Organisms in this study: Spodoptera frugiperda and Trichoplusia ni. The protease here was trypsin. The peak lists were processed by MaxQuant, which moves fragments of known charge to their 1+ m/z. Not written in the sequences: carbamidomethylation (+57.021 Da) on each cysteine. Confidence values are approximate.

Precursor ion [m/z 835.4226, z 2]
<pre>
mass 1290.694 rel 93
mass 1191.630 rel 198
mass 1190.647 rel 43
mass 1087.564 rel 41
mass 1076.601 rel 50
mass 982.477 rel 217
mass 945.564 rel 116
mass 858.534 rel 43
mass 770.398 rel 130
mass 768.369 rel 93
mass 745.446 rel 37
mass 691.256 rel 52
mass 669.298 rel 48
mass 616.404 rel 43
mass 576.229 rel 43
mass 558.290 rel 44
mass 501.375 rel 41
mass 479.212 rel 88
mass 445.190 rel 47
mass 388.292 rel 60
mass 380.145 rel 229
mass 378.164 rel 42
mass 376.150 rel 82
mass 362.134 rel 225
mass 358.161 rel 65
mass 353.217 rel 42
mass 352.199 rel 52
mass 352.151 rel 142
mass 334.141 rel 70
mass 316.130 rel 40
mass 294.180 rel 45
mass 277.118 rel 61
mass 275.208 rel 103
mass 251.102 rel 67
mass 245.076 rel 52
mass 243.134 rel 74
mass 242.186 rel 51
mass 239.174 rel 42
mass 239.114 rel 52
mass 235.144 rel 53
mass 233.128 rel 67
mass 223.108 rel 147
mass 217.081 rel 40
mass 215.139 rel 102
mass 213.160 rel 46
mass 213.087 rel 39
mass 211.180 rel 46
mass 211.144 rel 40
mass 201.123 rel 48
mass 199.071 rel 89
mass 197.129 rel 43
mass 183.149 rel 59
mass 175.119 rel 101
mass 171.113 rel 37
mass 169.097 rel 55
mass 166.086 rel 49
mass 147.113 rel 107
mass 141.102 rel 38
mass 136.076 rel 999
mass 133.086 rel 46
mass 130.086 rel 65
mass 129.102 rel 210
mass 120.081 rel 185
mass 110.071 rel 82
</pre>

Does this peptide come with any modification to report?
Yes, it has acetylation on the N-terminus.

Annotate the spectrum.
ion	m/z
y1-H2O	129.102
y1-NH3	130.086
immonium Y	136.076
y1	147.113
b2-H2O	199.071
internal SL	201.123
internal LE-CO	215.139
b2	217.081
internal SY-CO	223.108
internal IK	242.186
internal LE	243.134
internal ED	245.076
internal SY	251.102
y2	275.208
a3	352.151
internal LED	358.161
b3-H2O	362.134
internal YVD	378.164
b3	380.145
y3	388.292
internal SLED	445.190
b4	479.212
y4	501.375
b5-H2O	576.229
y5	616.404
y6	745.446
y7	858.534
y8	945.564
y9	1076.601
y10	1191.630
y11	1290.694

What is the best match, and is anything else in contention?
[+42.0106]-SSYVDMSLEDIIKK
Certainty: near certain, 99%